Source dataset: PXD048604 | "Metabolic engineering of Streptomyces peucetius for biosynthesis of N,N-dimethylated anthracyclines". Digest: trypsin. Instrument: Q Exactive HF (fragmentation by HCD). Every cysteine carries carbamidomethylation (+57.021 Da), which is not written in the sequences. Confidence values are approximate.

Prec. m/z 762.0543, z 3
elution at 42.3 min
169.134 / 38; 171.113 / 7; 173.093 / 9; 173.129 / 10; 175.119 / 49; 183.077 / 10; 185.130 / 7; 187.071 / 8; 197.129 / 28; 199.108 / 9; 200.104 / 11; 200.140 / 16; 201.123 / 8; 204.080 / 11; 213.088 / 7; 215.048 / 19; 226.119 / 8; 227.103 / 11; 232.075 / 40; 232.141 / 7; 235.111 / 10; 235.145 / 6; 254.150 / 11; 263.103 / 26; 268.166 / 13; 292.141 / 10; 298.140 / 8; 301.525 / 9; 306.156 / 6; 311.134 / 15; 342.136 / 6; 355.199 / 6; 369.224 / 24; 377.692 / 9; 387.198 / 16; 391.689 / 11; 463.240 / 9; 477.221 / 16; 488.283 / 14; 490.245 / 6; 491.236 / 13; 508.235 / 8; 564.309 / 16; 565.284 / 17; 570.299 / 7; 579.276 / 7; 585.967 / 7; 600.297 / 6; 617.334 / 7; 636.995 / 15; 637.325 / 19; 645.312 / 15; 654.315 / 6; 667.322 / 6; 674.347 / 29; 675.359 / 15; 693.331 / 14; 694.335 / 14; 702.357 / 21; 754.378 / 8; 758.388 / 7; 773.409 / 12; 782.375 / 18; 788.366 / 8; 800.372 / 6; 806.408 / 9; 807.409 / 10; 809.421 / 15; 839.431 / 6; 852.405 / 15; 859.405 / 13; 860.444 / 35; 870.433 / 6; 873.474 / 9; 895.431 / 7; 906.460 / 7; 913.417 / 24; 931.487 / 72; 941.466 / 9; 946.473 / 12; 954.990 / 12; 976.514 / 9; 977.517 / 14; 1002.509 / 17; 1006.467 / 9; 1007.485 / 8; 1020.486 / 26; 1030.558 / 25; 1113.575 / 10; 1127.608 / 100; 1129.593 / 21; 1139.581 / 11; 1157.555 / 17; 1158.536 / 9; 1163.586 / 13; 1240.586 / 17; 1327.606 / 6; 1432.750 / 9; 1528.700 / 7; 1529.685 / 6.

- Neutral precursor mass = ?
  2283.141 Da. Working: subtract the proton mass 1.00728 from the m/z, then multiply by 3.

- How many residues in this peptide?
  Length: 23 residues.

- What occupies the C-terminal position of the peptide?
  Arginine, R.

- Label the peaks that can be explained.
  175.119 (y1) | 488.283 (y4) | 617.334 (y5) | 674.347 (y6) | 773.409 (y7) | 860.444 (y8) | 931.487 (y9) | 1030.558 (y10) | 1127.608 (y11) | 564.309 (y11 2+) | 1432.750 (y14) | 809.421 (y17 2+) | 906.460 (y19 2+) | 954.990 (y20 2+) | 636.995 (y20 3+) | 263.103 (b2) | 667.322 (b6) | 852.405 (b9) | 1020.486 (b11) | 1157.555 (b12) | 579.276 (b12 2+) | 600.297 (y5-NH3) | 946.473 (b20-H2O 2+) | 235.111 (a2) | 226.119 (internal GAP) | 268.166 (internal LPG) | 292.141 (internal PGH) | 306.156 (internal PAH) | 355.199 (internal PVAS) | 477.221 (internal PGHGGA) | 637.325 (y20 3+ iso1)

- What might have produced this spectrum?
  FDLPGHGGAPAHPVASVGELAER, probability 99%